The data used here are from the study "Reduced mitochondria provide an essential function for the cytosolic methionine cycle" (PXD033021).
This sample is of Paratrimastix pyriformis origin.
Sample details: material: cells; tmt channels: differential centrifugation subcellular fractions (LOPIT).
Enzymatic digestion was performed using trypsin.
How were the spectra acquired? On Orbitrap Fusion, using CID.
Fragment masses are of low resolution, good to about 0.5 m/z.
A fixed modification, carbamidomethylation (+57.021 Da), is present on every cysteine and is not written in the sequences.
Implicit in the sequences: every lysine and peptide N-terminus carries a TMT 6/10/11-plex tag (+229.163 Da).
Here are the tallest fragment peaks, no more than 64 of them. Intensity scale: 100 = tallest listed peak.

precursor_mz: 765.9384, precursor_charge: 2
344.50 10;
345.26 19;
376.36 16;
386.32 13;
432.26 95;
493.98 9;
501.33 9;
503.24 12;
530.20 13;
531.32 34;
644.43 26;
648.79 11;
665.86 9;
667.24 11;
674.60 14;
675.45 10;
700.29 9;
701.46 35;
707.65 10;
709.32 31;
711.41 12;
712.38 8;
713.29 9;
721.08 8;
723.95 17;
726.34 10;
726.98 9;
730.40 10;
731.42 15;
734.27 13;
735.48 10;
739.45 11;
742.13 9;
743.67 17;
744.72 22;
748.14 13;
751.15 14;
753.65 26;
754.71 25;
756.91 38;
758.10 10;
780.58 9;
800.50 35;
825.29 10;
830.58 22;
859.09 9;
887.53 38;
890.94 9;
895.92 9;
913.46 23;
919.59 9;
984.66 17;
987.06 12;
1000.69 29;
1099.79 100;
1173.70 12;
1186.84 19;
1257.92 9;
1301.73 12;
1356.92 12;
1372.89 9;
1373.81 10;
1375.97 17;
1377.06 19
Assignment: DSVLGVLADSAVR (99%)
Modified residues: only the fixed ones
Chemical formula: C63[13C]4H116N17[15N]O22
Calculated monoisotopic mass: 1529.8616 Da
Matched intensity: 47%
Protein match: RING-type domain-containing protein (PAPYR_4544, A0ABQ8UJU8)
Location: 83-95
Organism: Paratrimastix pyriformis
Order not fixed by the main ion series: D1-S2, L7-A8, D9-V12
Annotation: 345.26 [b1 or y3]; 432.26 [y4 or b2]; 531.32 [b3]; 644.43 [b4]; 701.46 [b5]; 731.42 [y7]; 756.91 [precursor-H2O^2]; 800.50 [b6]; 830.58 [y8]; 887.53 [y9]; 984.66 [b8]; 1000.69 [y10]; 1099.79 [y11]; 1186.84 [y12 or b10]; 1356.92 [b12]